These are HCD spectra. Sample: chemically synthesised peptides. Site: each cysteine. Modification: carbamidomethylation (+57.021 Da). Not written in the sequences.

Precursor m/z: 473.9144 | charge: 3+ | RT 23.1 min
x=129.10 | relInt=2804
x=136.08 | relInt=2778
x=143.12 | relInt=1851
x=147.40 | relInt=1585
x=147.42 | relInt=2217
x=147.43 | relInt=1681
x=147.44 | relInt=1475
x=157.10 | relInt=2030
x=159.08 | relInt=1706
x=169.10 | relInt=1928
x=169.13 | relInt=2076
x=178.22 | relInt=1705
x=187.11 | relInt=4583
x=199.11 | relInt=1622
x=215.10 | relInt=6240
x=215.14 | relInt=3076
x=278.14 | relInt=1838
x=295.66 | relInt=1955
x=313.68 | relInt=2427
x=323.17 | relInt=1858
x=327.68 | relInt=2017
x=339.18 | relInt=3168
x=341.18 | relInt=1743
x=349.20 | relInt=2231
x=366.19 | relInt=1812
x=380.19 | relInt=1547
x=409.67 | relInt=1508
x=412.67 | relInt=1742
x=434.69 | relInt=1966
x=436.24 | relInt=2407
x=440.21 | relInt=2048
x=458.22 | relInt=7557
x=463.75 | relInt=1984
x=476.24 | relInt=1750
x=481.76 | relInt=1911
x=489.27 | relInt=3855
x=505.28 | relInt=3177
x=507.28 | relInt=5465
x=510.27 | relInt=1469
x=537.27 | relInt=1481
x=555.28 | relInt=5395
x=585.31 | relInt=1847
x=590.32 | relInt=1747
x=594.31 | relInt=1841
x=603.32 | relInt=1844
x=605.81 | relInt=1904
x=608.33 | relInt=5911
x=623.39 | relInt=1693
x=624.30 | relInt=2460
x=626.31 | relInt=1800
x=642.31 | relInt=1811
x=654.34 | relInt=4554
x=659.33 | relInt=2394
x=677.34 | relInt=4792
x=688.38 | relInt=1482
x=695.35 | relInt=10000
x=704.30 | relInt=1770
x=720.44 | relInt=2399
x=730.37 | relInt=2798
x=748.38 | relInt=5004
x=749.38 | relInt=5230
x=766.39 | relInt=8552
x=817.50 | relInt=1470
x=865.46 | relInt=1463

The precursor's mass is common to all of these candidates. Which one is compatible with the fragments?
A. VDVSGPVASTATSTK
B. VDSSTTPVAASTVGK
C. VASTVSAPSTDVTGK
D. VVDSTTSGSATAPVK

A

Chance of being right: 99%
Ions assigned:
695.35,y7
766.39,y8
458.22,b5
215.10,b2
608.33,y6
507.28,y5
555.28,b6
748.38,y8-H2O
677.34,y7-H2O
187.11,a2
654.34,b7
489.27,y5-H2O
339.18,y7-H2O^2+
129.10,y1-H2O
436.24,y4
440.21,b5-H2O
295.66,y6-H2O^2+
481.76,y10^2+
603.32,y13^2+
594.31,y13-H2O^2+
590.32,y6-H2O
341.18,VSGP internal
159.08,AS internal
537.27,b6-H2O
510.27,y11^2+
865.46,y9